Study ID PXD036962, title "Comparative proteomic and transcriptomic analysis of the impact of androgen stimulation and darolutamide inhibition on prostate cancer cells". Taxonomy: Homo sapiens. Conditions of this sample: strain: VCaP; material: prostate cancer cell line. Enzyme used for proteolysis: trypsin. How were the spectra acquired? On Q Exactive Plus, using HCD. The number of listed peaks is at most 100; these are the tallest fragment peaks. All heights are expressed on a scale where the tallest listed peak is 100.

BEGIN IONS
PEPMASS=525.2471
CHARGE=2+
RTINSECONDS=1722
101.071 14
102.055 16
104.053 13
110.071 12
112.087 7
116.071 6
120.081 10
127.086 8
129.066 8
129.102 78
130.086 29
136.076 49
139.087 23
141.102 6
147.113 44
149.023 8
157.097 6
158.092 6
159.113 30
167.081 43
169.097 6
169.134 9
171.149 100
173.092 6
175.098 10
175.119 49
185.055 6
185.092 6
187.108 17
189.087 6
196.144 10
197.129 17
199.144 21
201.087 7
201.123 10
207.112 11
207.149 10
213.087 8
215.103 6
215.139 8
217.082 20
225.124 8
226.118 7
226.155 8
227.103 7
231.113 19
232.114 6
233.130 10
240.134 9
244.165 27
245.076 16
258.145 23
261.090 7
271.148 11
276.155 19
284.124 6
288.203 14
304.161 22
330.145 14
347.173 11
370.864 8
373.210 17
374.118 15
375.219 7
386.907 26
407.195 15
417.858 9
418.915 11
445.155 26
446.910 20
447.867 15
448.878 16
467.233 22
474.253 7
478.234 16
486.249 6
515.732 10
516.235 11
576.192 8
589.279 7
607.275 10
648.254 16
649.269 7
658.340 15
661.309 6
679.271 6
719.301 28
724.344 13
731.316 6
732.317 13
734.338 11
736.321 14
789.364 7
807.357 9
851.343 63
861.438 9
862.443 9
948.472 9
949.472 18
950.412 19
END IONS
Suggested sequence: VVDEEAMEK - 99%
PTMs: none | Formula: C43H72N10O18S | Calculated mass: 1048.4747 Da | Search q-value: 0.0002 | Neutral mass: 1048.480 Da
Assignments: E immonium 102.055 | M immonium 104.053 | y1-H2O+ 129.102 | y1-NH3+ 130.086 | y1+ 147.113 | a2+ 171.149 | b2+ 199.144 | y2-H2O+ 258.145 | y2+ 276.155 | int(DEE) 374.118 | y3+ 407.195 | int(DEEA) 445.155 | y4+ 478.234 | precursor-H2O++ 516.235 | y5+ 607.275 | y6+ 736.321 | y7+ 851.343 | y8+ 950.412